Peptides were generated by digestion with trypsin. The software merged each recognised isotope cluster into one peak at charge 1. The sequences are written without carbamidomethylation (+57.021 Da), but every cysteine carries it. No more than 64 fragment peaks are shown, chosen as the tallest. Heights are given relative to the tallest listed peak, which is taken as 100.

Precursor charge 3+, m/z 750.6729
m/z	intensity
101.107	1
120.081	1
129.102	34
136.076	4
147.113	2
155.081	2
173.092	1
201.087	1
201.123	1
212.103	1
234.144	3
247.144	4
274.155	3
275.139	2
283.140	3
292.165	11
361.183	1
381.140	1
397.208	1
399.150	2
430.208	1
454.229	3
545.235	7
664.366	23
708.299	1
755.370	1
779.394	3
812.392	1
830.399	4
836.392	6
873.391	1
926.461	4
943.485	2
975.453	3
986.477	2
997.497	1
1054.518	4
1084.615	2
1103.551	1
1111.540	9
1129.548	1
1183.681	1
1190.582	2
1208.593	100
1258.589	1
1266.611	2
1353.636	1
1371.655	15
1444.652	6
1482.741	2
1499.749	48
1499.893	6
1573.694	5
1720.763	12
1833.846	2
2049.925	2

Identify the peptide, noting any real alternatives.
EATDIFEGEEADLPKEN[Deamidated]GER, probability 95%

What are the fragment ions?
101.107: imm(K)
120.081: imm(F)
173.092: a2
201.087: b2
361.183: y3
399.150: b4-H2O
812.392: y7-H2O
830.399: y7
926.461: y8-NH3
943.485: y8
1111.540: y10-H2O
1129.548: y10
1258.589: y11
1444.652: y13
1573.694: y14
1720.763: y15
1833.846: y16
2049.925: y18

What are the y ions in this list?
y3, y7, y8, y10, y11, y13, y14, y15, y16 and y18.

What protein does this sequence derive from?
peptidylprolyl isomerase (LOC104232120, A0A1U7WUE8, Nicotiana sylvestris), residues 335 to 354; it is shared, with other genes numbering 2.